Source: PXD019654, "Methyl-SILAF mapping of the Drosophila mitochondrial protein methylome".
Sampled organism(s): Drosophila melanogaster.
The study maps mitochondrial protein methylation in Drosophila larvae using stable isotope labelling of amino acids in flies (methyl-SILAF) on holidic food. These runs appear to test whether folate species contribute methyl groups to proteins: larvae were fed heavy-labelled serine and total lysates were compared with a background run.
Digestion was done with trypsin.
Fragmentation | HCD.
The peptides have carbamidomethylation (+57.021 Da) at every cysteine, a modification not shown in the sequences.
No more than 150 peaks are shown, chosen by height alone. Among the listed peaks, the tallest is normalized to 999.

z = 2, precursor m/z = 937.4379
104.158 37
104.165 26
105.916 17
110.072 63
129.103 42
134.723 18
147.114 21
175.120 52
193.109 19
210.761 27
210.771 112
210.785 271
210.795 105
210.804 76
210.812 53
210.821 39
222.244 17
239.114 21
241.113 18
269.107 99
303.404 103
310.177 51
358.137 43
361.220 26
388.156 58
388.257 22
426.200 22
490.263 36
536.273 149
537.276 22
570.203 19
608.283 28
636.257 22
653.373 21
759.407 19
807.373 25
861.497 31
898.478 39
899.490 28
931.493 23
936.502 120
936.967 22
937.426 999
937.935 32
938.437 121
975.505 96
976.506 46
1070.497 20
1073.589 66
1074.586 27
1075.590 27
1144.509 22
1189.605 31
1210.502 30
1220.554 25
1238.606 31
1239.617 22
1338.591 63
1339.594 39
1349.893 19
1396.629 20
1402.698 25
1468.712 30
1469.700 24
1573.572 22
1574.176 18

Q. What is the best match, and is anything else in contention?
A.
- HMHTEGPGEYAKPEYK, probability 99%

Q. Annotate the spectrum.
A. imm H 110.072; y1-H2O 129.103; y1 147.114; a2 241.113; b2 269.107; y2 310.177; b3-H2O 388.156; y4 536.273; y4 iso1 537.276; b5 636.257; y7 898.478; b11 1210.502; y11 1238.606; y11 iso1 1239.617; b12 1338.591; b12 iso1 1339.594; y13 1468.712